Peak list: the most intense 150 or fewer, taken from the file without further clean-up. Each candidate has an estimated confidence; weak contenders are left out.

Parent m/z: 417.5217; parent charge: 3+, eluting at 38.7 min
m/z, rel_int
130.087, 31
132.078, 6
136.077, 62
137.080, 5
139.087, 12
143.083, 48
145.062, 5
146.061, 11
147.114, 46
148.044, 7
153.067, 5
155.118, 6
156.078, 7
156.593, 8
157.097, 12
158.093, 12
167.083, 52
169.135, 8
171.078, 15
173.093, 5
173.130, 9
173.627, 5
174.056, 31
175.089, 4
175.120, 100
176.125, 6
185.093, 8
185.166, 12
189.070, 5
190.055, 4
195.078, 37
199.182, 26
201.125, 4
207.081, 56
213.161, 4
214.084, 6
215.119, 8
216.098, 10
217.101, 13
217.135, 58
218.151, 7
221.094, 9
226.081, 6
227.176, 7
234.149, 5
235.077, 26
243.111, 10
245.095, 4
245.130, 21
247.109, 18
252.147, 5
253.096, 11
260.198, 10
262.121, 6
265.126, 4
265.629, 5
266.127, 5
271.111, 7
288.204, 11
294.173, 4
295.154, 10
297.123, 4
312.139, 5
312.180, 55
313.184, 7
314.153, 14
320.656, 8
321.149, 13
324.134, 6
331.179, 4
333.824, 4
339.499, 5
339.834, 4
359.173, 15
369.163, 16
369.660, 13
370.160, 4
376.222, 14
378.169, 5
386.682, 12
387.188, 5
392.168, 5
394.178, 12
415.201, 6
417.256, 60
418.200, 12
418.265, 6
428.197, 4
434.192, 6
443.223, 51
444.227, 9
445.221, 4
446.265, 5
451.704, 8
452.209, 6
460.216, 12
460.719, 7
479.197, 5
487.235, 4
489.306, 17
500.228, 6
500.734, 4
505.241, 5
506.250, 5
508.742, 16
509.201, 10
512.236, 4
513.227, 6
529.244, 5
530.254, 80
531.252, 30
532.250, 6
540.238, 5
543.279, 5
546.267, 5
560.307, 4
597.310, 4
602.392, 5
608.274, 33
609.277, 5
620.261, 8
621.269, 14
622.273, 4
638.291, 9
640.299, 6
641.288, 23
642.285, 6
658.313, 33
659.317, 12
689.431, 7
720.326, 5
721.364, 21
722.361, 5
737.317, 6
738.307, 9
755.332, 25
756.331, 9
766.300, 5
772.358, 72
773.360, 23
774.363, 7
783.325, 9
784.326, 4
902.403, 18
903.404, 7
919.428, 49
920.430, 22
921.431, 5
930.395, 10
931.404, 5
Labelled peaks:
- 156.59: y2++
- 157.10: int SP-CO
- 158.09: y1-NH3
- 167.08: int SP-H2O
- 171.08: b2-CH4SO
- 175.12: y1
- 176.13: y1 iso1
- 185.09: int SP
- 207.08: a2
- 216.10: int QS
- 217.14: int PF-CO
- 235.08: b2
- 243.11: int NQ
- 245.13: int PF
- 262.12: int FN
- 265.63: y4++
- 295.15: y2-NH3
- 312.18: y2
- 313.18: y2 iso1
- 320.66: y5-H2O++
- 321.15: y5-NH3++
- 339.50: y8+++
- 339.83: y8+++ iso1
- 359.17: int PFN
- 378.17: y6-NH3++
- 386.68: y6++
- 415.20: b4-CH4SO
- 443.22: y3
- 444.23: y3 iso1
- 451.70: y7-NH3++
- 452.21: y7-NH3++ iso1
- 460.22: y7++
- 460.72: y7++ iso1
- 479.20: b4
- 487.24: int PFNQ
- 500.23: y8-NH3++
- 500.73: y8-NH3++ iso1
- 508.74: y8++
- 513.23: y4-NH3
- 529.24: b5-CH4SO
- 530.25: y4
- 640.30: y5-H2O
- 641.29: y5-NH3
- 642.29: y5-NH3 iso1
- 658.31: y5
- 659.32: y5 iso1
- 755.33: y6-NH3
- 756.33: y6-NH3 iso1
- 772.36: y6
- 773.36: y6 iso1
- 774.36: y6 iso2
- 902.40: y7-NH3
- 903.40: y7-NH3 iso1
- 919.43: y7
- 920.43: y7 iso1
- 921.43: y7 iso2
Top candidate: M[Oxidation]SPFNQSMHR
Probability: 99%
Not ruled out: none
Error: +8.0 ppm
Matched intensity: 52%
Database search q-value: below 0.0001
Protein: SHSP domain-containing protein (101736652, A0A8R1WFA8)
Protein positions: 30-39
Protein's organism: Bombyx mori
Order not shown by the fragments: M1-S2

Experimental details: Sample: Bombyx mori. Developmental time course of the silkworm Bombyx mori covering egg, larval, pupal and adult stages, profiled by paired proteomics and 3' RNA-seq from the same whole-animal samples. Five pooled replicates per timepoint were measured by label-free single-shot proteomics to characterise stage-specific protein dynamics and compare them with transcripts and with Drosophila melanogaster. Recorded for this sample: material: whole animal; time: egg, freshly laid (white); stage: egg. The protease used was trypsin. Spectra were acquired by HCD fragmentation; the instrument was Orbitrap Exploris 480.